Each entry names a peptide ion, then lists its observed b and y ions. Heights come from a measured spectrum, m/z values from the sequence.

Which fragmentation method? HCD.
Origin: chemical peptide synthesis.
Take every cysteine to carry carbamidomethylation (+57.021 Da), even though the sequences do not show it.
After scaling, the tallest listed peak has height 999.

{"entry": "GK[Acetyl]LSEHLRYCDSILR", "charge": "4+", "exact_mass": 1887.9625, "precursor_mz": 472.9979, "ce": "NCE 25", "mass_to_charge": [175.119,228.134,288.203,341.218,401.287,444.900,467.891,487.914,488.319,516.924,541.774,554.619,598.316,611.321,666.846,731.367,744.849,774.883], "rel": [10,140,50,10,30,70,10,30,30,220,10,999,100,40,60,70,40,80], "annotation": ["y1+","b2+","y2+","b3+","y3+","y10+++","b11+++","y11+++","y4+","y12+++","y8++","y13+++","y9++","y14+++","y10++","y11++","b12++","y12++"]}

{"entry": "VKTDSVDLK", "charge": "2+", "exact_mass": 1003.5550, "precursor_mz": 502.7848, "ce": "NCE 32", "mass_to_charge": [147.113,228.171,260.197,329.218,375.224,444.245,453.251,474.292,531.277,561.324,630.346,676.351,745.373,777.399,858.457,905.494], "rel": [180,230,619,40,110,80,310,30,20,160,10,140,120,999,10,70], "annotation": ["y1+","b2+","y2+","b3+","y3+","b4+","y8++","y4+","b5+","y5+","b6+","y6+","b7+","y7+","b8+","y8+"]}

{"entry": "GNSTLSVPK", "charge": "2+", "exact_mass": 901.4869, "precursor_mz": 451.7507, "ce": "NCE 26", "mass_to_charge": [147.113,172.072,244.166,259.104,343.234,366.219,430.266,543.350,644.398,731.430], "rel": [80,400,999,80,100,20,300,450,270,519], "annotation": ["y1+","b2+","y2+","b3+","y3+","y7++","y4+","y5+","y6+","y7+"]}

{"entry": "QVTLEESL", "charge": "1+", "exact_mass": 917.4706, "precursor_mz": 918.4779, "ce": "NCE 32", "mass_to_charge": [132.102,219.134,228.134,329.182,348.177,442.266,571.309,590.303,691.351,700.351,787.383], "rel": [115,276,861,999,80,207,299,126,103,115,161], "annotation": ["y1+","y2+","b2+","b3+","y3+","b4+","b5+","y5+","y6+","b6+","b7+"]}

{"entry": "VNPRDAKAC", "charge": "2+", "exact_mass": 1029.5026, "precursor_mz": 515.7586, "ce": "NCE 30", "mass_to_charge": [179.048,214.119,250.086,409.203,426.738,449.218,466.224,582.299,781.432,817.398,852.469], "rel": [999,240,629,629,470,80,270,250,669,619,450], "annotation": ["y1+","b2+","y2+","y7++","b8++","y4+","y8++","b5+","b7+","y7+","b8+"]}

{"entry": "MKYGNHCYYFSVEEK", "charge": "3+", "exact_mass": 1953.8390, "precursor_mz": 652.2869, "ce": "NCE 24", "mass_to_charge": [147.113,260.143,276.155,366.168,369.687,405.198,423.206,446.184,480.228,504.266,527.715,591.298,594.270,609.247,612.766,681.295,682.781,726.297,731.329,738.367,766.827,775.831,840.353,848.359,901.430,904.874,912.406,1064.494,1224.524,1361.583], "rel": [80,140,120,30,10,40,50,80,20,20,70,80,20,120,40,50,60,20,50,140,190,30,140,999,120,40,190,90,40,10], "annotation": ["y1+","b2+","y2+","b6++","y6++","y3+","b3+","b7++","b4+","y4+","b8++","y5+","b5+","b9++","y9++","y10++","b10++","b11++","b6+","y6+","y12++","b12++","b13++","y13++","y7+","b14++","y14++","y8+","y9+","y10+"]}

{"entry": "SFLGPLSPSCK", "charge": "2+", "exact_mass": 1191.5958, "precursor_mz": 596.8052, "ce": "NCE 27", "mass_to_charge": [147.113,235.108,307.143,346.176,348.192,394.175,394.702,405.213,423.213,479.755,491.228,553.289,578.260,615.350,691.344,702.382,788.397,845.419,958.503], "rel": [20,679,20,40,160,20,350,110,90,240,330,30,220,10,50,20,569,999,400], "annotation": ["y1+","b2+","y2+","y6++","b3+","y3+","y7++","b4+","y8++","y9++","y4+","y10++","y5+","b6+","y6+","b7+","y7+","y8+","y9+"]}

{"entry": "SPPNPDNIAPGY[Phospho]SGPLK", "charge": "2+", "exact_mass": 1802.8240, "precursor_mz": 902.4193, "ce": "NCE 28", "mass_to_charge": [147.113,185.092,282.145,357.250,396.188,414.271,501.303,608.267,704.829,722.310,744.333,761.851,801.354,810.377,835.394,858.903,898.407,906.432,969.444,1082.528,1196.571,1311.598,1408.651,1619.746], "rel": [50,300,70,40,350,60,60,70,130,70,10,10,90,360,190,769,999,250,649,110,170,40,559,380], "annotation": ["y1+","b2+","b3+","y3+","b4+","y4+","y5+","b6+","y13++","b7+","y6+","y14++","y7+","y15++","b8+","y16++","y8+","b9+","y9+","y10+","y11+","y12+","y13+","y15+"]}

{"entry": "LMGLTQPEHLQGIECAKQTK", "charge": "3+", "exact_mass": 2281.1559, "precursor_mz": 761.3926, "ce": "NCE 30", "mass_to_charge": [147.113,245.132,248.160,302.153,376.219,415.237,504.314,516.285,517.769,575.351,638.340,644.344,653.335,706.869,735.382,819.917,864.424,883.946,934.470,977.508,991.012,1007.498,1019.523,1034.530,1085.043,1162.589,1275.673,1412.731,1638.827], "rel": [34,202,22,359,45,45,34,34,11,22,22,34,22,67,45,819,79,67,539,22,79,11,999,101,135,56,34,22,56], "annotation": ["y1+","b2+","y2+","b3+","y3+","b4+","y4+","b5+","y9++","y5+","y11++","b6+","b12++","y12++","y6+","y14++","y7+","y15++","y16++","y8+","y17++","b9+","y18++","y9+","y19++","y10+","y11+","y12+","y14+"]}

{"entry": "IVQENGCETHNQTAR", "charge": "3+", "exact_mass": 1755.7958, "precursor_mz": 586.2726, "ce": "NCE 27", "mass_to_charge": [175.119,213.160,246.156,341.218,347.204,363.686,414.210,470.261,475.262,478.731,558.746,587.257,589.305,644.278,708.800,726.364,772.829,822.363,827.412,956.454,1173.507], "rel": [20,280,10,80,30,10,40,20,20,30,30,180,50,280,480,40,999,290,40,10,20], "annotation": ["y1+","b2+","y2+","b3+","y3+","y6++","y7++","b4+","y4+","y8++","y9++","y10++","y5+","y11++","y12++","y6+","y13++","y14++","y7+","y8+","y10+"]}

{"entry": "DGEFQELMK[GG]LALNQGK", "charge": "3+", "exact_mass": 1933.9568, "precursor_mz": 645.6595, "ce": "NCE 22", "mass_to_charge": [147.113,173.056,204.134,280.164,302.098,315.682,332.193,372.224,446.236,449.167,493.293,558.813,559.320,577.225,596.769,615.355,630.357,653.311,679.877,688.829,706.268,743.441,743.906,745.371,817.440,819.352,881.961,950.392,985.579,1192.530], "rel": [20,130,40,20,400,30,40,70,300,110,370,220,859,80,350,120,889,250,230,240,100,420,370,40,999,170,180,300,40,130], "annotation": ["y1+","b2+","y2+","y5++","b3+","y6++","y3+","y7++","y4+","b4+","y8++","y9++","y5+","b5+","b9++","y10++","y6+","b10++","y11++","b11++","b6+","y7+","y12++","b12++","y13++","b7+","y14++","b8+","y8+","b9+"]}

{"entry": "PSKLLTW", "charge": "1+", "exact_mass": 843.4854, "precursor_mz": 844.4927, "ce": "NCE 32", "mass_to_charge": [185.092,205.097,306.145,313.187,426.271,539.355,640.403,660.408,747.440], "rel": [100,90,110,749,999,779,579,130,40], "annotation": ["b2+","y1+","y2+","b3+","b4+","b5+","b6+","y5+","y6+"]}

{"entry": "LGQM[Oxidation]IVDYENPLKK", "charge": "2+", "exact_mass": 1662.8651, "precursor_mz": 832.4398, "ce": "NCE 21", "mass_to_charge": [147.113,275.208,299.171,446.207,485.345,559.291,599.388,658.359,683.358,728.430,747.387,773.386,775.898,891.493,936.450,1006.520,1065.492,1105.589,1179.535,1218.673,1365.708,1389.672,1517.767], "rel": [200,200,200,533,466,666,333,466,333,266,599,799,599,999,67,999,200,999,266,333,133,200,133], "annotation": ["y1+","y2+","b3+","b4+","y4+","b5+","y5+","b6+","y11++","y6+","y12++","b7+","y13++","y7+","b8+","y8+","b9+","y9+","b10+","y10+","y11+","b12+","b13+"]}